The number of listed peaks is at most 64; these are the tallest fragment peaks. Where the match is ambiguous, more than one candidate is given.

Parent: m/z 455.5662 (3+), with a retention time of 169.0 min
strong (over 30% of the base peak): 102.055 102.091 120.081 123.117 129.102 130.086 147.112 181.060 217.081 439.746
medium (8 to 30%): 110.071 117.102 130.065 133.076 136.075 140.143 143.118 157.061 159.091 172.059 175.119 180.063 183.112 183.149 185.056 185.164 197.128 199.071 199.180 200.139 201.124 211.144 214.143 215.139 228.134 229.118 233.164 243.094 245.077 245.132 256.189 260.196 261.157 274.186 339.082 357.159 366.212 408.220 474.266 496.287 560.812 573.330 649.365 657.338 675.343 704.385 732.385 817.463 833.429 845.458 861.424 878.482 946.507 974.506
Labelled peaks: 102.055 E immonium, 120.081 F immonium, 129.102 y1-H2O, 130.086 y1-NH3, 147.112 y1, 159.091 W immonium, 217.081 a2, 245.077 b2, 260.196 y2, 366.212 y5^2, 439.746 y6^2, 496.287 y7^2, 560.812 y8^2, 878.482 y6
Possible identities: {"DEELFREWLK": "confident"}
Bond coverage: 6 of 9
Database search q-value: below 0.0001
Order not shown by the fragments: D1-E2, R6-W8

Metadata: Species: Danio rerio. Sample conditions: material: whole brain homogenate. For digestion, trypsin was used. The instrument used was Q Exactive.